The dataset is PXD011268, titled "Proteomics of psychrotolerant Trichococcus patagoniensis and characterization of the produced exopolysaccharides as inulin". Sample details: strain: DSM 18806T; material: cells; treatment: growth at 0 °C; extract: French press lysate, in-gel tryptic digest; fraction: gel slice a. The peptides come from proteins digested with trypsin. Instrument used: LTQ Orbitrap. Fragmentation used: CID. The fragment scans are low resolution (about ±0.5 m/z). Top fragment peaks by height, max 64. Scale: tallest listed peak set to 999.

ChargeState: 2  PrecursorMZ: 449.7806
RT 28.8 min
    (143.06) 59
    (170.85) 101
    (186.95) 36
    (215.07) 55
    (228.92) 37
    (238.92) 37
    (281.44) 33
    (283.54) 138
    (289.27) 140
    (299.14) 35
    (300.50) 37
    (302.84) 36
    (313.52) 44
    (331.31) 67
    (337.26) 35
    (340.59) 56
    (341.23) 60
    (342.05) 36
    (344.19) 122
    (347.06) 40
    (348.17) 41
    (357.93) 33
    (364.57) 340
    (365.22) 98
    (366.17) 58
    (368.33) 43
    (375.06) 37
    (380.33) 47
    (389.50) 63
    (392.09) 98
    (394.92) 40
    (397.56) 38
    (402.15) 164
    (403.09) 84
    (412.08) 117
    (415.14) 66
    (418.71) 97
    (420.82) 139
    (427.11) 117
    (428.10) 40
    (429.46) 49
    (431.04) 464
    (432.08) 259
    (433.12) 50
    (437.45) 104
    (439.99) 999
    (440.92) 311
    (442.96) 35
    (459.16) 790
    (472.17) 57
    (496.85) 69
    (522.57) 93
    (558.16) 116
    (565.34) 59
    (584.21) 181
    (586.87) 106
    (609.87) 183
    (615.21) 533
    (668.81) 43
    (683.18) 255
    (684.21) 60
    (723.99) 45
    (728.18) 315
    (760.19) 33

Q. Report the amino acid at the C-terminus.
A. That is arginine (R).

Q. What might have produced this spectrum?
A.
1) GILGVGINR, 99%

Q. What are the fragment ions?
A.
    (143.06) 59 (a_2)
    (170.85) 101 (b_2)
    (186.95) 36 (unassigned)
    (215.07) 55 (unassigned)
    (228.92) 37 (unassigned)
    (238.92) 37 (unassigned)
    (281.44) 33 (unassigned)
    (283.54) 138 (unassigned)
    (289.27) 140 (unassigned)
    (299.14) 35 (unassigned)
    (300.50) 37 (unassigned)
    (302.84) 36 (unassigned)
    (313.52) 44 (unassigned)
    (331.31) 67 (unassigned)
    (337.26) 35 (unassigned)
    (340.59) 56 (unassigned)
    (341.23) 60 (b_4)
    (342.05) 36 (unassigned)
    (344.19) 122 (unassigned)
    (347.06) 40 (unassigned)
    (348.17) 41 (unassigned)
    (357.93) 33 (unassigned)
    (364.57) 340 (y_7 2+)
    (365.22) 98 (unassigned)
    (366.17) 58 (unassigned)
    (368.33) 43 (unassigned)
    (375.06) 37 (unassigned)
    (380.33) 47 (unassigned)
    (389.50) 63 (unassigned)
    (392.09) 98 (unassigned)
    (394.92) 40 (unassigned)
    (397.56) 38 (unassigned)
    (402.15) 164 (y_3)
    (403.09) 84 (unassigned)
    (412.08) 117 (unassigned)
    (415.14) 66 (unassigned)
    (418.71) 97 (unassigned)
    (420.82) 139 (unassigned)
    (427.11) 117 (unassigned)
    (428.10) 40 (unassigned)
    (429.46) 49 (unassigned)
    (431.04) 464 (unassigned)
    (432.08) 259 (unassigned)
    (433.12) 50 (unassigned)
    (437.45) 104 (unassigned)
    (439.99) 999 (unassigned)
    (440.92) 311 (unassigned)
    (442.96) 35 (unassigned)
    (459.16) 790 (y_4)
    (472.17) 57 (unassigned)
    (496.85) 69 (unassigned)
    (522.57) 93 (unassigned)
    (558.16) 116 (y_5)
    (565.34) 59 (unassigned)
    (584.21) 181 (unassigned)
    (586.87) 106 (unassigned)
    (609.87) 183 (unassigned)
    (615.21) 533 (y_6)
    (668.81) 43 (unassigned)
    (683.18) 255 (unassigned)
    (684.21) 60 (unassigned)
    (723.99) 45 (unassigned)
    (728.18) 315 (y_7)
    (760.19) 33 (unassigned)

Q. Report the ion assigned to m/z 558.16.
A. What appears at m/z 558.16 is y_5, namely the last 5 residues (VGINR), charge 1+.